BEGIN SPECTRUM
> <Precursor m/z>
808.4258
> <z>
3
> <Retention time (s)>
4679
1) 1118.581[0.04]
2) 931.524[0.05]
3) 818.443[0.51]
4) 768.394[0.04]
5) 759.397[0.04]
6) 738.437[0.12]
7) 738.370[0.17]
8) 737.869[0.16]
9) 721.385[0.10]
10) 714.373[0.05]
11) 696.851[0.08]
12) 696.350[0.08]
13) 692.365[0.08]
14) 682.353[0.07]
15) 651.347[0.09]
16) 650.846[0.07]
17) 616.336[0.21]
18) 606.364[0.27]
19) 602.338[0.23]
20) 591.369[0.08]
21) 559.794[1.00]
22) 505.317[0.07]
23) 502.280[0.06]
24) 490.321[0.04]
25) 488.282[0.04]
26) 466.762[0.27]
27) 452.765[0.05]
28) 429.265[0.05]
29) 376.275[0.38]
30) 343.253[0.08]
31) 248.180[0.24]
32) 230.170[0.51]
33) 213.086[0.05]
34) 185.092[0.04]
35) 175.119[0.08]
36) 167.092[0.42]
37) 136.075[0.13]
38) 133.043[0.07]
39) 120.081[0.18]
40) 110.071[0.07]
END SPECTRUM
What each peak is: 376.275 = y1 +K[TMT6plex], 505.317 = y2 +E, 606.364 = y3 +T, 721.385 = y4 +D, 818.443 = y5 +P, 931.524 = y6 +L, 343.253 = b1 +[TMT6plex]-L, 490.321 = b2 +F, 591.369 = b3 +T, 738.437 = b4 +F, 466.762 = b5^2 +H[Carbamidomethyl], 502.280 = b6^2 +A, 1118.581 = b7 +D, 559.794 = b7^2, 616.336 = b8^2 +I, 696.350 = b9^2 +C[Carbamidomethyl], 737.869 = b10-H2O^2, 185.092 = internal-PD-CO, 213.086 = internal-PD, 110.071 = imm(H), 120.081 = imm(F), 133.043 = imm(C(cam)), 230.170 = whole tag, 696.851 = b9^2+i, 738.370 = b10-H2O^2+i
Best candidate: [TMT6plex]-LFTFH[Carbamidomethyl]ADIC[Carbamidomethyl]TLPDTEK[TMT6plex]
Estimated confidence: fairly high
Next best: none in contention
Modifications: a TMT 6/10/11-plex tag on the N-terminus, carbamidomethylation on H5, carbamidomethylation on C9 and a TMT 6/10/11-plex tag on K16 | Monoisotopic mass: 2422.2608 Da | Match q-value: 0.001 | Protein: Albumin (ALB, P02769) | Organism: Bos taurus | Order not shown by the fragments: none

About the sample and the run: Biological source: Mus musculus. Recorded for this sample: material: CD4+ T cell blasts; extract: streptavidin affinity purification; mixed: p110δ-AviTag vs control pull-down, unstimulated vs TCR-stimulated. Proteins were cut into peptides with trypsin. Fragmentation by HCD; spectra measured on Q Exactive Plus.